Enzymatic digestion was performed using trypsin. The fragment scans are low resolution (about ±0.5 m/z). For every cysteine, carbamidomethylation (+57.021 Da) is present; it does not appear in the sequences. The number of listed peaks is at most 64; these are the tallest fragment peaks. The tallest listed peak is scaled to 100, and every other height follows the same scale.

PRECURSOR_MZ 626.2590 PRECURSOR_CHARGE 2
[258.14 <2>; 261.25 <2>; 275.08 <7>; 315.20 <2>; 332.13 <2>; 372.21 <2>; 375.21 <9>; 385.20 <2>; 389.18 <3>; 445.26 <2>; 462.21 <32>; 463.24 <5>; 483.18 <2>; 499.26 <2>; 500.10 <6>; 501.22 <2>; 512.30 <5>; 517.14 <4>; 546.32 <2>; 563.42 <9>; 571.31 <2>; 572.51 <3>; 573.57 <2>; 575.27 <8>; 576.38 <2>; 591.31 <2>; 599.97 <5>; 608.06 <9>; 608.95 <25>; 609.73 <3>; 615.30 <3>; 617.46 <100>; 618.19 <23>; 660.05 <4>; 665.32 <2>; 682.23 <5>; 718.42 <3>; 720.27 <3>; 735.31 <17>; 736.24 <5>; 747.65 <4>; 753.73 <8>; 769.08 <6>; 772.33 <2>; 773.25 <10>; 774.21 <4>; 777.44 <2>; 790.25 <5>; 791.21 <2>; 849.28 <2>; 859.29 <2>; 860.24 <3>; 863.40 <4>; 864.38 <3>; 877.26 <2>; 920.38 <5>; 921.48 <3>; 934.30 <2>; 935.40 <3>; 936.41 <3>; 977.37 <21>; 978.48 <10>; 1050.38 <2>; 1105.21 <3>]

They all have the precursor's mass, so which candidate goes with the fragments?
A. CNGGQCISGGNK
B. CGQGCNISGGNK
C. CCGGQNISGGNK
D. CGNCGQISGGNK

A
How many b and y ions match? 17 for A, 11 for B, 10 for C and 11 for D.

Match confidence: very likely
Peak assignments:
y4	375.21
y5	462.21
y6	575.27
y7	735.31
y8	863.40
y9	920.38
y10	977.37
b2	275.08
b3	332.13
b4	389.18
b5	517.14
b7	790.25
b8	877.26
b9	934.30
y5-NH3	445.26
b5-NH3	500.10
b6-NH3	660.05
b7-H2O	772.33
b7-NH3	773.25
b8-H2O	859.29
b8-NH3	860.24
a8	849.28
prec-H2O++	617.46
prec-NH3++	618.19
y5 iso1	463.24
b5-NH3 iso1	501.22
y6 iso1	576.38
y7 iso1	736.24
b7-NH3 iso1	774.21
b7 iso1	791.21
y8 iso1	864.38
y9 iso1	921.48
y10 iso1	978.48